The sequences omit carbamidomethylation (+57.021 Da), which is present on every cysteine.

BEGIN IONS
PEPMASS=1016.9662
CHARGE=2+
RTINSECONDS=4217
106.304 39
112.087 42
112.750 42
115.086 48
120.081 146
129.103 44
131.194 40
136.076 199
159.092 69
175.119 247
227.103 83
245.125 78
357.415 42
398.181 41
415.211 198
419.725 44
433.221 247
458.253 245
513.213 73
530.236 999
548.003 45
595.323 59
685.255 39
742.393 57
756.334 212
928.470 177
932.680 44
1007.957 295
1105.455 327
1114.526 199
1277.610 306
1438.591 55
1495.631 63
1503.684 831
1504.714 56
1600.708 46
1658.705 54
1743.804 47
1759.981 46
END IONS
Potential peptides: {"[Gln->pyro-Glu]-QFRDPEYGEWFGYLSR": 0.99}
Modifications: cyclisation to pyroglutamate on the N-terminus
Molecular formula: C96H125N23O27
Share of listed intensity explained: 82%
Source protein: N-acylglucosamine 2-epimerase (RENBP, P51606)
Location: 359-374
Residues whose order the peaks leave open: Q1-R3, P5-E6, G8-E9, L14-S15
Marked peaks:
530.236 b4
1503.684 y12
1105.455 b9
1277.610 y10
1007.957 p-H2O++
175.119 y1
756.334 b6
136.076 Imm-Y
1114.526 y9
415.211 b3
928.470 y7
120.081 Imm-F
227.103 int PE
245.125 y2-NH3
513.213 b4-NH3
159.092 Imm-W
1495.631 b12
595.323 y5
742.393 y6
1438.591 b11
1658.705 b13
1600.708 y13-H2O
112.087 Imm-R-NH3
398.181 b3-NH3

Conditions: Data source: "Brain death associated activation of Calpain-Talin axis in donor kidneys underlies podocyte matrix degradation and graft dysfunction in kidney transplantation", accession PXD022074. Source organism: Homo sapiens. Sample conditions: run type: fraction series; material: kidney cortex biopsy, pooled; fraction: gel slice 15. Protease for the digest: trypsin. Measurements were performed with Q Exactive HF as the instrument.